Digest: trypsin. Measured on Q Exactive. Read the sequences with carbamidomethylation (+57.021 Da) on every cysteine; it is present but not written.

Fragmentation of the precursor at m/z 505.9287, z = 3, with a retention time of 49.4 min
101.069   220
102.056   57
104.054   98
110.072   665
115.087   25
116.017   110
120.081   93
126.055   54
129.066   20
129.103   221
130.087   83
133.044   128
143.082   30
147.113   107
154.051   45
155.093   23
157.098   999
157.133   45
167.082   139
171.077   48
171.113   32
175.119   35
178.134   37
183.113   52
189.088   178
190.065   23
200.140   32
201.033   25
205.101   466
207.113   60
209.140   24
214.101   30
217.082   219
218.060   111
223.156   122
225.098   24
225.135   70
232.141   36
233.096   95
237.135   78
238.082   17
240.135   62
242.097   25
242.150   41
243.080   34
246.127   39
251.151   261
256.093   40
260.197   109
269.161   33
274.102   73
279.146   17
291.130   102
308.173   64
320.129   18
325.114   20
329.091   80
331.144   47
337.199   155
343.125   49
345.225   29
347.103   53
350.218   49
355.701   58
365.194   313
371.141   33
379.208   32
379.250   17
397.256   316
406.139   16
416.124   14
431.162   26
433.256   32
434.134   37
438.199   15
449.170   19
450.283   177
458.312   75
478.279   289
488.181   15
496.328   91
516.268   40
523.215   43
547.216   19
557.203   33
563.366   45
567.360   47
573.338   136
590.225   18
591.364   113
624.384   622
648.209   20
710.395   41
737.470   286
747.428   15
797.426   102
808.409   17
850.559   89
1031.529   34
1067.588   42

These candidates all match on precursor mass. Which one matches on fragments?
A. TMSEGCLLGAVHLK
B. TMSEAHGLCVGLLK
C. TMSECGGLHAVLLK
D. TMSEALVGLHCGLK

Answer: A
Matches (b and y ions) = 11 for A, 6 for B, 7 for C and 6 for D.

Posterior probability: 99%
Peak labels:
m/z 102.06: Imm-E
m/z 104.05: Imm-M
m/z 110.07: Imm-H
m/z 129.10: y1-H2O
m/z 130.09: y1-NH3
m/z 133.04: Imm-C(cam)
m/z 147.11: y1
m/z 205.10: a2
m/z 233.10: b2
m/z 242.15: internal-LGA
m/z 256.09: internal-SEG-H2O
m/z 260.20: y2
m/z 274.10: internal-SEG
m/z 308.17: internal-AVH
m/z 320.13: b3
m/z 329.09: internal-EGC-H2O
m/z 331.14: internal-GCL
m/z 347.10: internal-EGC
m/z 350.22: internal-VHL
m/z 365.19: internal-GAVH
m/z 397.26: y3
m/z 431.16: b4-H2O
m/z 434.13: internal-SEGC
m/z 449.17: b4
m/z 488.18: b5-H2O
m/z 496.33: y4
m/z 567.36: y5
m/z 624.38: y6
m/z 648.21: b6-H2O
m/z 737.47: y7
m/z 850.56: y8
Looks chimeric with: QMQVSFSHDLLGR/3 at m/z 506.59, with y1 175.12, y2 232.14, y3 345.23, y4 458.31, y5 573.34, y6 710.40, y7 797.43, y9 1031.53